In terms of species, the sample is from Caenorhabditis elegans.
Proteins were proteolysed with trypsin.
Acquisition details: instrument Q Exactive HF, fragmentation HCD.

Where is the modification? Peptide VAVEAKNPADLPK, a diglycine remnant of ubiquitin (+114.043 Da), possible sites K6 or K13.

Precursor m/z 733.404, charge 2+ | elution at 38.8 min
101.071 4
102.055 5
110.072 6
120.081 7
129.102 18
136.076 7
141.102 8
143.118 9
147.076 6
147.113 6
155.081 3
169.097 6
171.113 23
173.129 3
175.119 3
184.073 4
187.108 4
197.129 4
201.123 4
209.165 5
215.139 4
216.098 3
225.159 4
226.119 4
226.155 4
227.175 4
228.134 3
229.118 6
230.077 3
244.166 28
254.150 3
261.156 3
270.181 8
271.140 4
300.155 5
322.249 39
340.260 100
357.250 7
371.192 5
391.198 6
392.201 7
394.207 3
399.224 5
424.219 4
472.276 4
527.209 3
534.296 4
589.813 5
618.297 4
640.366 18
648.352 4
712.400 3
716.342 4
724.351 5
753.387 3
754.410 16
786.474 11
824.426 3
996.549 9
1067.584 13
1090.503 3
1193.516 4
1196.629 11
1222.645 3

The modification is on K6: VAVEAK[+114.0429]NPADLPK. K6 fits y2 at 244.166, y3 at 357.250 and y6 at 640.366; the alternative, K13, fails to.

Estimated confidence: 99%
Fragment assignments: imm E = 102.055, y1-H2O = 129.102, a2 = 143.118, y1 = 147.113, b2 = 171.113, y2-H2O = 226.155, y2 = 244.166, b3 = 270.181, internal AVE = 300.155, y3 = 357.250, internal AVEA = 371.192, b4 = 399.224, y4 = 472.276, y9++ = 534.296, y10-H2O++ = 589.813, y6 = 640.366, y11++ = 648.352, b6 = 712.400, y7 = 754.410, y8 = 996.549, y9 = 1067.584, y10 = 1196.629, b11 = 1222.645